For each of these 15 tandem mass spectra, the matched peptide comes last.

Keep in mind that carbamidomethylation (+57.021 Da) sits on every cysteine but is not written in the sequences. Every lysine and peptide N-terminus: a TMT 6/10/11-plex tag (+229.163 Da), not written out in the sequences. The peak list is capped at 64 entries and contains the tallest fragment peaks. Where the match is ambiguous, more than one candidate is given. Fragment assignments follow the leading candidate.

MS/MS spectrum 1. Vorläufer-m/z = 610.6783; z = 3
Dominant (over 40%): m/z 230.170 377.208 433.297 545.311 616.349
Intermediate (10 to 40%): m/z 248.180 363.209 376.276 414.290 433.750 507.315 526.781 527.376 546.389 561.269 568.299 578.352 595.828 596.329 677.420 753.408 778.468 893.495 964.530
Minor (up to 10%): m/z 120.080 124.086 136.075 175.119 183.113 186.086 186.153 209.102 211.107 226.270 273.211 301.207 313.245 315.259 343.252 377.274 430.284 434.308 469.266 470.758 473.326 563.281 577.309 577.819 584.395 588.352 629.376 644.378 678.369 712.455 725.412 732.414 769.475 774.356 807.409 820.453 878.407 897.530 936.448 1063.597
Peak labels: internal AH 209.102, whole tag 230.170, a1 315.259, b1 343.252, y1 376.276, b5++ 377.208, b2 430.284, y2 433.297, b6++ 433.750, b7++ 469.266, b8++ 526.781, b3 545.311, b9-H2O++ 568.299, b9++ 577.309, a4 588.352, b4 616.349, y4 677.420, a5 725.412, b5 753.408, y5 778.468, y6 893.495, y7 964.530
Candidate sequences:
1) ISDAHLADTMIGK (99%)

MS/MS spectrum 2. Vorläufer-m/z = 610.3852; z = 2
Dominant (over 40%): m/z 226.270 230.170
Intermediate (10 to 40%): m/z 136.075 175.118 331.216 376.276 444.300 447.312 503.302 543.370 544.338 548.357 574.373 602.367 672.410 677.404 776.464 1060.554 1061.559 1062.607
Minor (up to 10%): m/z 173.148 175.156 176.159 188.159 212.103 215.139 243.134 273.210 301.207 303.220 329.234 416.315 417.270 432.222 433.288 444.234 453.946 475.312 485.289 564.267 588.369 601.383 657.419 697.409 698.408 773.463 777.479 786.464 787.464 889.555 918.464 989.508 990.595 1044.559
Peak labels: whole tag 230.170, a1 303.220, b1 331.216, y1 376.276, b2 444.300, y2 447.312, b3 543.370, y3 548.357, precursor-H2O++ 601.383, b4 672.410, y4 677.404, b5 773.463, y5 776.464, y6 889.555
Candidate sequences:
1) TLVETAK (99%)

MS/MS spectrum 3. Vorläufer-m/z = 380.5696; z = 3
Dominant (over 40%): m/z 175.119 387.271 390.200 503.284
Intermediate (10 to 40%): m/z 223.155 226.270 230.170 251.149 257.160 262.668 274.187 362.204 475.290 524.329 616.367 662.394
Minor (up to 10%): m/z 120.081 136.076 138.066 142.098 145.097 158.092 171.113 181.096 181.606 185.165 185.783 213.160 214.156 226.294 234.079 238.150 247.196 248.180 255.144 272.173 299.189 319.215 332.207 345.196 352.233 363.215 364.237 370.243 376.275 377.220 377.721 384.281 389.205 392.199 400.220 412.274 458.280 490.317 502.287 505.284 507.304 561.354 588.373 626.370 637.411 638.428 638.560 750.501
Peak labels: y1-NH3 158.092, y1 175.119, internal IV-CO 185.165, internal IV 213.160, internal LH-CO 223.155, whole tag 230.170, internal LH 251.149, y2-NH3 257.160, y4++ 262.668, y2 274.187, a1 362.204, internal LLH 364.237, y3-NH3 370.243, b4++ 377.220, y3 387.271, b1 390.200, a2 475.290, b2 503.284, y4-NH3 507.304, y4 524.329, a3 588.373, b3 616.367, y5 637.411, y6 750.501
Candidate sequences:
1) CLLHIVR (99%)

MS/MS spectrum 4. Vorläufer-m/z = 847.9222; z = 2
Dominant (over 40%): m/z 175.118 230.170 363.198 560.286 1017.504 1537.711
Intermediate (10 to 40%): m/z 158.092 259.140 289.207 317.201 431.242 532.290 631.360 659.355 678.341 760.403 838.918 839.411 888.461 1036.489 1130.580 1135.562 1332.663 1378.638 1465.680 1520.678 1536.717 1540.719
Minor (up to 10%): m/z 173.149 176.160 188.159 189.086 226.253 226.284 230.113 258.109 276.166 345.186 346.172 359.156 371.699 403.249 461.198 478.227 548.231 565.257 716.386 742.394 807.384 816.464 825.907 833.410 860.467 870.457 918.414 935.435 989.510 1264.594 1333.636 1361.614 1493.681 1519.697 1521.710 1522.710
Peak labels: y1-NH3 158.092, y1 175.118, internal ST 189.086, internal TQ 230.113, whole tag 230.170, internal QE 258.109, y2-NH3 259.140, y2 276.166, a1 289.207, b1 317.201, y3-H2O 345.186, y3-NH3 346.172, internal TQE 359.156, y3 363.198, a2 403.249, b2 431.242, y4-NH3 461.198, y4 478.227, a3 532.290, y5-NH3 548.231, b3 560.286, y5 565.257, a4 631.360, b4 659.355, y6 678.341, b5-H2O 742.394, b5 760.403, y7 807.384, precursor-H2O++ 838.918, precursor-NH3++ 839.411, a6 860.467, b6-H2O 870.457, b6 888.461, y8-NH3 918.414, y8 935.435, a7 989.510, b7 1017.504, y9 1036.489, b8 1130.580, y10 1135.562, y11 1264.594, y12-NH3 1361.614, y12 1378.638
Candidate sequences:
1) SNEVTQEISDSTR (99%)

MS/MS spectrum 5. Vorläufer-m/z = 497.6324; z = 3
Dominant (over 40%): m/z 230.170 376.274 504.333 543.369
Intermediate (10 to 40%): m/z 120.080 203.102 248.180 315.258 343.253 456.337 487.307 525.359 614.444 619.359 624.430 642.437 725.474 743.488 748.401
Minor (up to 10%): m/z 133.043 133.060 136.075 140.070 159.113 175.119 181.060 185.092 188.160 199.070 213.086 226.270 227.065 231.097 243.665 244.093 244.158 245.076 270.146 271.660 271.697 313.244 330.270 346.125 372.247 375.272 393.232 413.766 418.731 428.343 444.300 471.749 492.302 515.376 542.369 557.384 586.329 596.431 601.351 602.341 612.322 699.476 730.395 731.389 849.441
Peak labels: internal TE-CO 203.102, internal TE-H2O 213.086, internal ED-H2O 227.065, whole tag 230.170, internal TE 231.097, internal DQ 244.093, y2-NH3++ 244.158, internal ED 245.076, a1 315.258, b1 343.253, internal TED 346.125, y1 376.274, a2 428.343, b2 456.337, y2-NH3 487.307, y2 504.333, a3 515.376, b3-H2O 525.359, b3 543.369, y3-H2O 601.351, a4 614.444, y3 619.359, b4-H2O 624.430, b4 642.437, b5-H2O 725.474, y4-H2O 730.395, b5 743.488, y4 748.401, y5 849.441
Candidate sequences:
1) LLSVTEDQK (99%)

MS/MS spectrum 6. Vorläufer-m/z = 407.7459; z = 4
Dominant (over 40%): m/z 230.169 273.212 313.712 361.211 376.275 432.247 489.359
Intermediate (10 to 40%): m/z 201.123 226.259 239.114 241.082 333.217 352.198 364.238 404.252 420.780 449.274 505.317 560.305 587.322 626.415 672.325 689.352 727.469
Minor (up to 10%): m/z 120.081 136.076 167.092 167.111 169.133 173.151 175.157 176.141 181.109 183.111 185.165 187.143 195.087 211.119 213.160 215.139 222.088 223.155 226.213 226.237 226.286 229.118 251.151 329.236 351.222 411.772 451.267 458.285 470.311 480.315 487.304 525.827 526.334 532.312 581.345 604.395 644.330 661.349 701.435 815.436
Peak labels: internal VL-CO 185.165, internal LT-CO 187.143, internal EV-CO 201.123, internal TH-CO 211.119, internal VL 213.160, internal LT 215.139, internal HL-CO 223.155, internal EV 229.118, whole tag 230.169, internal TH 239.114, internal HL 251.151, y3++ 313.712, a1 333.217, internal LTH 352.198, b1 361.211, y4++ 364.238, y1 376.275, a2 404.252, y5-H2O++ 411.772, y5++ 420.780, b2 432.247, internal VLTH 451.267, y6++ 470.311, y2 489.359, y7-H2O++ 525.827, y7-H2O++ isotope 526.334, a3 532.312, b3 560.305, y3 626.415, a4 661.349, b4-NH3 672.325, b4 689.352, y4 727.469
Candidate sequences:
1) MAQEVLTHLK (99%)

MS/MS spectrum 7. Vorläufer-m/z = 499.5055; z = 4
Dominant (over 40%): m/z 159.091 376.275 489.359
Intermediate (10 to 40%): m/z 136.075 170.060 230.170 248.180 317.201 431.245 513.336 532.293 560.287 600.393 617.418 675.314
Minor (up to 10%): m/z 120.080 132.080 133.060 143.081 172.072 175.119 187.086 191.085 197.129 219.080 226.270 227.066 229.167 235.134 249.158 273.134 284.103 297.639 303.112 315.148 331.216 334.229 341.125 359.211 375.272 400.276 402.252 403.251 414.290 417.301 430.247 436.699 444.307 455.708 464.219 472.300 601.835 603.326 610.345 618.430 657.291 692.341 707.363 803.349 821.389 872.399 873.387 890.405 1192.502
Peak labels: immonium W 159.091, internal GN 172.072, internal SM-CO 191.085, internal SM 219.080, whole tag 230.170, internal MGN 303.112, b1 317.201, y1 376.275, y4++ 402.252, a2 403.251, b2 431.245, y2 489.359, a3 532.293, b3 560.287, y3-NH3 600.393, y3 617.418, b4 675.314, b6-H2O 872.399, b6 890.405, b9 1192.502
Candidate sequences:
1) SNEDQSMGNWQIK (99%)

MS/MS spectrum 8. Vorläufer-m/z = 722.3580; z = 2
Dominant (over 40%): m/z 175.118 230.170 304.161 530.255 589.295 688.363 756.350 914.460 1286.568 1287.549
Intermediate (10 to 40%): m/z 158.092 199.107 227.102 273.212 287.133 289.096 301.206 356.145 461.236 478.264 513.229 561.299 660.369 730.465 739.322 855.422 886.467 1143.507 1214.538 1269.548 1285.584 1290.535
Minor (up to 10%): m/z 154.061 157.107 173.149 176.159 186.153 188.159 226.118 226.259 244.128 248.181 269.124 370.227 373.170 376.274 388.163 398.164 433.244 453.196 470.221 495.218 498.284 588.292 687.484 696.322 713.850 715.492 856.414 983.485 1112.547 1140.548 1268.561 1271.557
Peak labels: y1-H2O 157.107, y1-NH3 158.092, y1 175.118, internal PE-CO 199.107, internal PE 227.102, whole tag 230.170, a1 273.212, y2-NH3 287.133, internal CQ 289.096, b1 301.206, y2 304.161, internal EPE 356.145, internal CQV 388.163, a2 433.244, internal PEPE 453.196, b2 461.236, y4-NH3 513.229, y4 530.255, a3 561.299, b3 589.295, a4 660.369, b4 688.363, precursor-NH3++ 713.850, y6-NH3 739.322, y6 756.350, y7 855.422, a6 886.467, b6 914.460, y8 983.485, b8 1140.548, y9 1143.507
Candidate sequences:
1) ACQVPEPEER (99%)

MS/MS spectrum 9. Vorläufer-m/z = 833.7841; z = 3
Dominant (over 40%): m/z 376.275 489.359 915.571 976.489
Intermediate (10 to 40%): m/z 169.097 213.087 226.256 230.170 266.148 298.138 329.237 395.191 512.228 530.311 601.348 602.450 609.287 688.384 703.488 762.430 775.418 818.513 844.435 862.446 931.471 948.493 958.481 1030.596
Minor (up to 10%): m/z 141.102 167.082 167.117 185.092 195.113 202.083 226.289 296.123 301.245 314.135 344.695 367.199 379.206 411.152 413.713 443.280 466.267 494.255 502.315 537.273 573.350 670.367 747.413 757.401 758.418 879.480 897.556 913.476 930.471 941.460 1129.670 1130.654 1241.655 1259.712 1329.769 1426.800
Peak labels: internal PA-CO 141.102, internal PP-CO 167.117, internal PA 169.097, internal DP-CO 185.092, internal PP 195.113, internal NS 202.083, internal DP 213.087, whole tag 230.170, internal PPA 266.148, internal PDT-H2O 296.123, internal PAE 298.138, a1 301.245, internal PDT 314.135, b1 329.237, y1 376.275, internal PPAE 395.191, b2 443.280, y2 489.359, a3 502.315, b3 530.311, b4 601.348, y3 602.450, internal PPAEVD 609.287, b5-H2O 670.367, b5 688.384, y4 703.488, b6-H2O 757.401, y12++ 762.430, b6 775.418, y5 818.513, b7-H2O 844.435, b7 862.446, y6-H2O 897.556, y6 915.571, a8 948.493, b8-H2O 958.481, b8 976.489, y7 1030.596, y8 1129.670, b11 1241.655, y10 1329.769, y11 1426.800
Candidate sequences:
1) VNSASSSNPPAEVDPDTILK (99%)

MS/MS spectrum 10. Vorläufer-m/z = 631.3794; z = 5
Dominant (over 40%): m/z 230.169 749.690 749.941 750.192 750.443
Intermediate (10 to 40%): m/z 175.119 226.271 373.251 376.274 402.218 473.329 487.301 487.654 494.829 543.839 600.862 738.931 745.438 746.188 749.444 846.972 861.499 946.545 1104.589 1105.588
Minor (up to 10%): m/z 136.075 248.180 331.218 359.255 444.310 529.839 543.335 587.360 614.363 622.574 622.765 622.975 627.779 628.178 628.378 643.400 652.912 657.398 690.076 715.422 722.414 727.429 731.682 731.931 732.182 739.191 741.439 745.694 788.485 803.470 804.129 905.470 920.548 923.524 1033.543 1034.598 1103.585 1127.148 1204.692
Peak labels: immonium Y 136.075, whole tag 230.169, b1 331.218, y1-NH3 359.255, b3++ 373.251, y1 376.274, y4++ 444.310, y2 473.329, b5++ 487.301, y7+++ 487.654, y5++ 494.829, y6-H2O++ 543.335, b6++ 543.839, b7++ 600.862, precursor-H2O^5 627.779, b8++ 657.398, b13+++ 722.414, y13+++ 727.429, b9++ 738.931, y8++ 788.485, y15+++ 803.470, b11++ 846.972, y10++ 920.548, y15++ 1204.692
Candidate sequences:
1) TGKPMINLYTDKDTGKPK (99%)

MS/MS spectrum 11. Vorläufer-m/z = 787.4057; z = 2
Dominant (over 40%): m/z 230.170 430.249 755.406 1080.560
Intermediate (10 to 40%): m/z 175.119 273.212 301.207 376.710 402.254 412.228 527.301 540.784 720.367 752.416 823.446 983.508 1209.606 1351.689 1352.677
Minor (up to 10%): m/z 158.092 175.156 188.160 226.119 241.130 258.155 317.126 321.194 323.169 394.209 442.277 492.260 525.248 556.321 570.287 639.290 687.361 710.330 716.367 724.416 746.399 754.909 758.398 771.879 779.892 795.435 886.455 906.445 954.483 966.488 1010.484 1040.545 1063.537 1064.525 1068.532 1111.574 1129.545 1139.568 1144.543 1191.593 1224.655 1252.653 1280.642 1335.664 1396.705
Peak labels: y1-NH3 158.092, y1 175.119, whole tag 230.170, y2-CH4SO 258.155, a1 273.212, b1 301.207, internal AMN 317.126, internal PPQ 323.169, internal PPQA 394.209, a2 402.254, b2 430.249, y4-CH4SO 442.277, internal PPQAM 525.248, b3 527.301, y5-CH4SO 556.321, internal PPQAMN 639.290, y6-CH4SO 687.361, a5 724.416, b5 752.416, precursor-CH4SO++ 755.406, y7-CH4SO 758.398, b6 823.446, y8-CH4SO 886.455, b7 954.483, y9-CH4SO 983.508, b8 1068.532, y10-CH4SO 1080.560, a9 1111.574, b9 1139.568, y11-CH4SO 1209.606, a10 1224.655, b10 1252.653
Candidate sequences:
1) AEPPQAMNALM[Oxidation]R (99%)

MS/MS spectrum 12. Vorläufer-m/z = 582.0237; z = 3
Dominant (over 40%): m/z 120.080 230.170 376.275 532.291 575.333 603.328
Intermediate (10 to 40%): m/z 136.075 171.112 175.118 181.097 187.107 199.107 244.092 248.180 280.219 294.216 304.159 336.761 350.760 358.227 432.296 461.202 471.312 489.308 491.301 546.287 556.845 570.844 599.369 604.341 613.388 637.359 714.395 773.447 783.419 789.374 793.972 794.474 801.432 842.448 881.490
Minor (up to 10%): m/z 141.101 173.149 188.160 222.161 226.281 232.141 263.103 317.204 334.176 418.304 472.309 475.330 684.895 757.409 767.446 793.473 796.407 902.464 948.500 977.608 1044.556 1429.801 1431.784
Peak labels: immonium Y 136.075, whole tag 230.170, b1++ 294.216, b2++ 350.760, y1 376.275, b3++ 432.296, b4++ 489.308, y2 491.301, b5++ 570.844, b7++ 684.895, y4 767.446, y5 881.490, b4 977.608, y6 1044.556
Candidate sequences:
1) KIYNYLDK (99%)

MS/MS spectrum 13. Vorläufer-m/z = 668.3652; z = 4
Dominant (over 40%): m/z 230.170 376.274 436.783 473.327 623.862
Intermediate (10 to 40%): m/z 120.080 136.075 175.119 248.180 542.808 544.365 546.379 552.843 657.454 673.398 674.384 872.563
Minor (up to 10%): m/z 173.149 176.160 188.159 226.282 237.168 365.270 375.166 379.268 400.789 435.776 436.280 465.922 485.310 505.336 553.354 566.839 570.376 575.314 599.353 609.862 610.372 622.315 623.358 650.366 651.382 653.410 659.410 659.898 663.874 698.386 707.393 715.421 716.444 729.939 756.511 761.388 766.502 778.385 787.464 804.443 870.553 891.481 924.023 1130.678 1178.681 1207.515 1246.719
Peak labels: y1 175.119, whole tag 230.170, b6++ 542.808, y5 575.314, b7++ 599.353, b8++ 663.874, y6 674.384, b9-H2O++ 698.386, b9++ 707.393, y7 787.464
Candidate sequences:
1) KGSHTDLESINENLVESALR (90%)

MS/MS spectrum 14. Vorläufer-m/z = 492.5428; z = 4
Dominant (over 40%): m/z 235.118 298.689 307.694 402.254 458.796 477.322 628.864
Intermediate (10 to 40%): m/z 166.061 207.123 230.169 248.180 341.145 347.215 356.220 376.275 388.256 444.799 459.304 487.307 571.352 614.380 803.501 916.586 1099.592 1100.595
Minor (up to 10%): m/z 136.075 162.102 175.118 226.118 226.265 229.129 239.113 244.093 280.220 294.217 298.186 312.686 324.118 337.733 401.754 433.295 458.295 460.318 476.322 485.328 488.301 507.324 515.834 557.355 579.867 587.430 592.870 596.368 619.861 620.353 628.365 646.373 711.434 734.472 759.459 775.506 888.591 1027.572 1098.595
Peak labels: internal PH-CO 207.123, internal PQ 226.118, whole tag 230.169, internal PH 235.118, internal HT 239.113, internal QD 244.093, b1++ 294.217, y3-H2O++ 298.689, y3++ 307.694, b2++ 337.733, internal PQD 341.145, y4-H2O++ 347.215, y4++ 356.220, y1 376.275, b3++ 402.254, b4++ 458.796, y2 477.322, b5++ 507.324, b6++ 571.352, b1 587.430, y3-H2O 596.368, y3 614.380, b7-H2O++ 619.861, b7-NH3++ 620.353, b7++ 628.864, y4 711.434, a3 775.506, b3 803.501, a4 888.591, b4 916.586
Candidate sequences:
1) KSELPQDPHTK (99%)

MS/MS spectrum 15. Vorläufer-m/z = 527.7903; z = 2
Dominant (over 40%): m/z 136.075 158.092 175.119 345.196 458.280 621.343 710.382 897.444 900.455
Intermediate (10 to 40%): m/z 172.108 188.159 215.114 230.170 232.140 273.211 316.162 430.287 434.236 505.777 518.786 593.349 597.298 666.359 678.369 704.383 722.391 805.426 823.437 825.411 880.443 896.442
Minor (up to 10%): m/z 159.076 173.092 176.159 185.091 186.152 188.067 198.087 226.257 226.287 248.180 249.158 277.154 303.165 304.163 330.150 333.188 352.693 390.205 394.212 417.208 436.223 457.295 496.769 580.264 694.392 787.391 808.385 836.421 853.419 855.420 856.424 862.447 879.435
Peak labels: immonium Y 136.075, y1-NH3 158.092, internal TG 159.076, y1 175.119, y2-NH3 215.114, whole tag 230.170, y2 232.140, internal LY-CO 249.158, internal LY 277.154, y3-NH3 316.162, y3 333.188, b1 345.196, y4-NH3 417.208, a2 430.287, y4 434.236, b2 458.280, precursor-H2O++ 518.786, a3 593.349, y5 597.298, b3 621.343, a4 694.392, b4-H2O 704.383, y6 710.382, b4 722.391, b5-H2O 805.426, b5 823.437, b6-H2O 862.447
Candidate sequences:
1) DLYTTGR (99%)

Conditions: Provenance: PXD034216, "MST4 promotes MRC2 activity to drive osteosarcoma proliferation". This sample is of Homo sapiens origin. Experimental condition: strain: SaOS-2; material: osteosarcoma cells; tmt mix: MST4 overexpression and empty vector control, three replicates each. enzyme=trypsin. Fragment spectra were generated by HCD and measured on Orbitrap Fusion.